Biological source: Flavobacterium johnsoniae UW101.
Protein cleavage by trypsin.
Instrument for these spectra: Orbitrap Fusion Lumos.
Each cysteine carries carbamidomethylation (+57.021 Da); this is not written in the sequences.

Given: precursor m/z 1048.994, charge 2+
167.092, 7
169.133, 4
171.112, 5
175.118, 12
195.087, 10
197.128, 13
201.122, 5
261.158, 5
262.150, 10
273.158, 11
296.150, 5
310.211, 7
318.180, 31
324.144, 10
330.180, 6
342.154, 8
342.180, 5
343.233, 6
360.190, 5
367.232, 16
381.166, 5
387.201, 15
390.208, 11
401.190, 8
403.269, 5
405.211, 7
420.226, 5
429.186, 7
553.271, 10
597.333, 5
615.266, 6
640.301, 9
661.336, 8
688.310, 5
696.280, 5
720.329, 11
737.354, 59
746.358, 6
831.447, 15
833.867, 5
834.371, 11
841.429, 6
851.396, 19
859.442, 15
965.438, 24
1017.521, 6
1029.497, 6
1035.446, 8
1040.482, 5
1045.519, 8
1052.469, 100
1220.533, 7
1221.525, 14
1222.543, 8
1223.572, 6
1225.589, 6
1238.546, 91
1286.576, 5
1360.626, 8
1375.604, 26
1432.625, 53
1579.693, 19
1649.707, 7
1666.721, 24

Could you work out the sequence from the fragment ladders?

With m/z 1048.994 and charge 2+, the precursor has a neutral mass of 2095.973 Da.

Stepping through the y ions from the C-terminus, beginning from water plus a proton (19.018):
y1 175.118: +156.100 = R
y2 262.150: +87.032 = S
y3 390.208: +128.058 = Q
y4 553.271: +163.063 = Y
y5 640.301: +87.030 = S
y6 737.354: +97.053 = P
y7 851.396: +114.042 = N
y8 965.438: +114.042 = N
y9 1052.469: +87.031 = S
y10 1238.546: +186.077 = W
y11 1375.604: +137.058 = H
y12 1432.625: +57.021 = G
y13 1579.693: +147.068 = F
y14 1666.721: +87.028 = S
Subtracting the last y ion from MH+: 430.26 = an open gap

Start at 1.007 (a proton) and follow the b series from the N-terminus:
b2 171.112: +170.105 = perhaps A + V, or G + L/I (order unknown)
b3 318.180: +147.068 = F
b? 859.442: +541.262 = an open gap
b? 1045.519: +186.077 = W
b? 1360.626: +315.107 = perhaps E + W (order unknown)

Across the two ladders, b 318.180 to the complement of y 1666.721: 113.09 = L/I

Reading, N- to C-terminus: <170.105>FLSFGHWSNNPSYQSR (unresolved stretches are given as masses). Each L may be isoleucine.

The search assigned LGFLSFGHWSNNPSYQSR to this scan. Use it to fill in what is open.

170.105: LG, 170.106 by calculation
Calculated mass 2095.986 Da; observed 2095.973 Da.

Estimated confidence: 99%
Ion assignments: 1052.469 (y9+), 1238.546 (y10+), 737.354 (y6+), 1432.625 (y12+), 318.180 (b3+), 1375.604 (y11+), 1666.721 (y14+), 965.438 (y8+), 851.396 (y7+), 1579.693 (y13+), 859.442 (b8+), 831.447 (a8+), 1221.525 (y10-NH3+), 175.118 (y1+), 390.208 (y3+), 834.371 (y7-NH3+), 720.329 (y6-NH3+), 324.144 (HW internal), 195.087 (GH internal), 262.150 (y2+), 553.271 (y4+), 640.301 (y5+), 342.154 (FGH internal), 1360.626 (b12+), 1035.446 (y9-NH3+), 1045.519 (b9+), 405.211 (GFLS internal), 167.092 (GH-CO internal), 429.186 (SFGH internal), 1649.707 (y14-NH3+), 1220.533 (y10-H2O+), 1017.521 (a9+), 841.429 (b8-H2O+), 688.310 (y11++), 201.122 (LS internal), 296.150 (HW-CO internal), 381.166 (GHW internal), 833.867 (y14++), 1040.482 (parent-NH3++), 261.158 (FL internal), 171.112 (b2+)